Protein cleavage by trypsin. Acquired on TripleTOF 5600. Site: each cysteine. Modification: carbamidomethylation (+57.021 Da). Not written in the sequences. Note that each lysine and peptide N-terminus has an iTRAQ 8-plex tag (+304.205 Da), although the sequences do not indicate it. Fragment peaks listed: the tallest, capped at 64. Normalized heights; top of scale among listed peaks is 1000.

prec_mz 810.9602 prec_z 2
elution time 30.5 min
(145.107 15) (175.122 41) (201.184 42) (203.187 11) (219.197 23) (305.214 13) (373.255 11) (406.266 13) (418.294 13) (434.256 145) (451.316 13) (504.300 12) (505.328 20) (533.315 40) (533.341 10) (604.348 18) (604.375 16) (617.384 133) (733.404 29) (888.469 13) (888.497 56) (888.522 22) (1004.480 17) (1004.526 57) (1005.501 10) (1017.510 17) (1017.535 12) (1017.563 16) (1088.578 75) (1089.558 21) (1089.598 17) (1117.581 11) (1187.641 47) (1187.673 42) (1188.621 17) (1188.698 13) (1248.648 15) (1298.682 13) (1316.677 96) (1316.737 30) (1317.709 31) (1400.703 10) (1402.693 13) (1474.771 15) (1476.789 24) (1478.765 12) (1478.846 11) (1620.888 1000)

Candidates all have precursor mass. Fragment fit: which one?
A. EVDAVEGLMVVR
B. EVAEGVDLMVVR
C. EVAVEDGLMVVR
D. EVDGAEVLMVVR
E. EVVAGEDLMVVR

B, which is EVAEGVDLMVVR. The b and y ions that match come to 10 for A, 13 for B, 11 for C, 10 for D and 10 for E.

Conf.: secure, 99%
Peak assignments: {"175.122": "y1 +R", "373.255": "y3 +VV", "504.300": "y4 +M", "617.384": "y5 +L", "888.497": "y8 +GVD", "1017.535": "y9 +E", "1088.578": "y10 +A", "1187.641": "y11 +V", "434.256": "b1 +E", "533.315": "b2 +V", "733.404": "b4 +AE", "1004.526": "b7 +GVD", "1248.648": "b9 +LM", "406.266": "a1", "505.328": "a2", "1620.888": "precursor", "305.214": "whole tag"}